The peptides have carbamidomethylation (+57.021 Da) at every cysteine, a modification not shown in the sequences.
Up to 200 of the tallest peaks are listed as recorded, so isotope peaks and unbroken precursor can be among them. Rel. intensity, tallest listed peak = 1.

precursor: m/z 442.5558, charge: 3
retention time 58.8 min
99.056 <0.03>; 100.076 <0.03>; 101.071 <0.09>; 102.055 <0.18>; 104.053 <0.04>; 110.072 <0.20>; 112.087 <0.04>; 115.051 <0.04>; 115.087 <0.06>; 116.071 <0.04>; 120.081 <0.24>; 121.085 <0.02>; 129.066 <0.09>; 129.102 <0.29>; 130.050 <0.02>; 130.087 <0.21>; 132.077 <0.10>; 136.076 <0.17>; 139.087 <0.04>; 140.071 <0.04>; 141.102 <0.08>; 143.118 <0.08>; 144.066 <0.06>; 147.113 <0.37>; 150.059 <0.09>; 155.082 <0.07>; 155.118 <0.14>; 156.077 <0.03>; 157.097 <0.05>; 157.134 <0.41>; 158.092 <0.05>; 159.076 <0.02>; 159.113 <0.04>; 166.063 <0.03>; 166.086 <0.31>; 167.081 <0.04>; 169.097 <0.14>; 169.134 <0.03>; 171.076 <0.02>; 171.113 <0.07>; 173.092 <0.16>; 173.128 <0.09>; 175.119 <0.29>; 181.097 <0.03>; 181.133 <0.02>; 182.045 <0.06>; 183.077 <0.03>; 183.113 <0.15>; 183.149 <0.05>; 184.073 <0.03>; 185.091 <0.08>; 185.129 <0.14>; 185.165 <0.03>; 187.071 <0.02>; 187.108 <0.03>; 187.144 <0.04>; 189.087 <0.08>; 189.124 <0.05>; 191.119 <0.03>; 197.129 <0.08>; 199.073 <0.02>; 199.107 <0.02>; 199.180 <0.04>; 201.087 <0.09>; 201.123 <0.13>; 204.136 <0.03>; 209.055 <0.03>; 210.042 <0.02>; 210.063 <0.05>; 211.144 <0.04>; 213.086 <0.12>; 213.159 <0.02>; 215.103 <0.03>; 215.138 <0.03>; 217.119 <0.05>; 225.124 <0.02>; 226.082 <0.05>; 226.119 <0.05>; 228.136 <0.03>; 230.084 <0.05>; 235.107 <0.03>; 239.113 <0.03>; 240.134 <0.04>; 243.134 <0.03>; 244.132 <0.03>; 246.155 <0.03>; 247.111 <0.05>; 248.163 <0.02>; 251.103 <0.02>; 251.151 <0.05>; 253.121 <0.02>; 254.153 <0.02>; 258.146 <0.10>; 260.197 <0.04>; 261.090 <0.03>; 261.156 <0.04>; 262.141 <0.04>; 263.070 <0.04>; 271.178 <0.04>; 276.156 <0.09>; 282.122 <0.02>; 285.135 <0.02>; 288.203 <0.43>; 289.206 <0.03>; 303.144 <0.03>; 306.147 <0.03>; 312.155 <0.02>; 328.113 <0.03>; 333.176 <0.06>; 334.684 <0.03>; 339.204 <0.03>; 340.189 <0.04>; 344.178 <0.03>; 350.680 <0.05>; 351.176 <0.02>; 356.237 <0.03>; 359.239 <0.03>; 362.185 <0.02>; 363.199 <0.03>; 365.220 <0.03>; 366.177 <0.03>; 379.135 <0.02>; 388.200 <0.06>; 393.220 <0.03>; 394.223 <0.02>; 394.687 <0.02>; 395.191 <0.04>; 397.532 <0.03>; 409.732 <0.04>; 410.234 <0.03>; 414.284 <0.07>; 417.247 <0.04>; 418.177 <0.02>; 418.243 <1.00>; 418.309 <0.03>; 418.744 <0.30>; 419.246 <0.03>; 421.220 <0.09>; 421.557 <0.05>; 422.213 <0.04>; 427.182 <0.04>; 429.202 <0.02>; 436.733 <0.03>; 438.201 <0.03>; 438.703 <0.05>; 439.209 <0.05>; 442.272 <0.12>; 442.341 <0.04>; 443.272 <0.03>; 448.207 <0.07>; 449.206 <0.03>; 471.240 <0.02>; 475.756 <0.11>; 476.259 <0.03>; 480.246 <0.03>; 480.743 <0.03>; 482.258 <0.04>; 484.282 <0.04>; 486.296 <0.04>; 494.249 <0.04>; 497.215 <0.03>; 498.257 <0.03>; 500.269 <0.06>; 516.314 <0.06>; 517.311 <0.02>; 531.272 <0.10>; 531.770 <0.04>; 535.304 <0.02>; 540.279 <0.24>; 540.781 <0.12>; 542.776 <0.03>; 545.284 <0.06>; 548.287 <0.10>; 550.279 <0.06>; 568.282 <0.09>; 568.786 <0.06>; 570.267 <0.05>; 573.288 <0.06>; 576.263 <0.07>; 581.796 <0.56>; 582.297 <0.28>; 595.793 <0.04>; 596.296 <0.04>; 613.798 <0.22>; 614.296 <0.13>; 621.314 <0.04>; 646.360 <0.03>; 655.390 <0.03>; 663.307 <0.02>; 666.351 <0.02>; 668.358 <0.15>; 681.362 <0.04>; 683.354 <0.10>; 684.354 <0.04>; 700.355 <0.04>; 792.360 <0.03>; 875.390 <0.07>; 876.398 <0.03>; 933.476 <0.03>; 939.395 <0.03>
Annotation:
175.119  y1
288.203  y2
417.247  y3
516.314  y4
418.243  y6^2
475.756  y7^2
540.279  y8^2
613.798  y9^2
247.111  b2
158.092  y1-NH3
271.178  y2-NH3
655.390  y5-NH3
409.732  y6-NH3^2
933.476  y7-NH3
531.272  y8-H2O^2
581.796  y9-CH4SO^2
183.113  b2-CH4SO
312.155  b3-CH4SO
427.182  b4-CH4SO
548.287  int(YRVE)
102.055  E immonium
104.053  M immonium
112.087  R-NH3 immonium
136.076  Y immonium
289.206  y2+i
410.234  y6-NH3^2+i
418.744  y6^2+i
419.246  y6^2+2i
476.259  y7^2+i
531.770  y8-H2O^2+i
540.781  y8^2+i
582.297  y9-CH4SO^2+i
614.296  y9^2+i
Hits:
1. VM[Oxidation]EDYRVEIR (prob. 0.99)
Mods: oxidation on M2
Molecular formula: C56H92N16O19S
Calculated monoisotopic mass: 1324.6445 Da
Precursor mass error: +0.8 ppm
Share of listed intensity explained: 35%
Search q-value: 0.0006
Protein: K Homology domain-containing protein (vgln-1, Q17832)
Position in protein: 1103-1112
Protein's organism: Caenorhabditis elegans
Neutral mass: 1324.646 Da
Order not fixed by the main ion series: Y5-R6

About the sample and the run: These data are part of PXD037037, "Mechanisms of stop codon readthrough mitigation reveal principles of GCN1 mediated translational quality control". Organisms in this study: Caenorhabditis elegans and Homo sapiens. Peptides were produced with trypsin as the protease. Data were collected with HCD fragmentation on Q Exactive HF.